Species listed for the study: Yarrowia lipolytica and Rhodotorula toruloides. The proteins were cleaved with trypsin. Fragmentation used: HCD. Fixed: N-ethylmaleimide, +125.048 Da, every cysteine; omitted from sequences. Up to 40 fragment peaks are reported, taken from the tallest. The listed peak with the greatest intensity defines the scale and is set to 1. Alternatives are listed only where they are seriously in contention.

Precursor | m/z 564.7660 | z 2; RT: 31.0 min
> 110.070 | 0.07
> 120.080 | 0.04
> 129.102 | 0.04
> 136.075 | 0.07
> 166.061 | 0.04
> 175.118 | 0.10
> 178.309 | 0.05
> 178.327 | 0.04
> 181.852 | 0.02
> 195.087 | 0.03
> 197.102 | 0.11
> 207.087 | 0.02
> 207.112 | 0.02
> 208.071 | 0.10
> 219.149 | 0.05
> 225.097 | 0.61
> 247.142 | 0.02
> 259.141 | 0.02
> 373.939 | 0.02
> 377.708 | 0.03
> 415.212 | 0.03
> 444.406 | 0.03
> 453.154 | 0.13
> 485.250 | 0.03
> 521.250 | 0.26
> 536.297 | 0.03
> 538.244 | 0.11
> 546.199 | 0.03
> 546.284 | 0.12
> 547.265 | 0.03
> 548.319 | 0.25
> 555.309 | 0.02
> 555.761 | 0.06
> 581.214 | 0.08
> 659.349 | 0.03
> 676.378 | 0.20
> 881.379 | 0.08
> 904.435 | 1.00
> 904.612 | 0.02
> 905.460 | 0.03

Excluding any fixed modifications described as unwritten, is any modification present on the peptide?
Negative.

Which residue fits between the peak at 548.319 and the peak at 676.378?
The gap comes to 128.059. The residue that fits is glutamine (Q), residue mass 128.059.

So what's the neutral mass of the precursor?
A neutral mass of 1127.517 Da follows from (m/z − 1.00728) × 2.

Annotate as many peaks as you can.
175.118 -> y1, 548.319 -> y4, 676.378 -> y5, 904.435 -> y6, 521.250 -> y7^2+, 225.097 -> b2, 453.154 -> b3, 581.214 -> b4, 659.349 -> y5-NH3, 207.087 -> b2-H2O, 197.102 -> a2, 555.761 -> parent-H2O^2+, 110.070 -> Imm-H, 136.075 -> Imm-Y

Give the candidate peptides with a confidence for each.
SHCQPYLR
P(correct): 99%
Other contenders: none

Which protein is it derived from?
tRNA-dihydrouridine(16/17) synthase [NAD(P)(+)] (FGENESH: predicted gene_8.13, A0A0K3CI51, Rhodotorula toruloides), residues 444 to 451; number of other genes with the same peptide: 3.

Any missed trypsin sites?
No missed cleavages.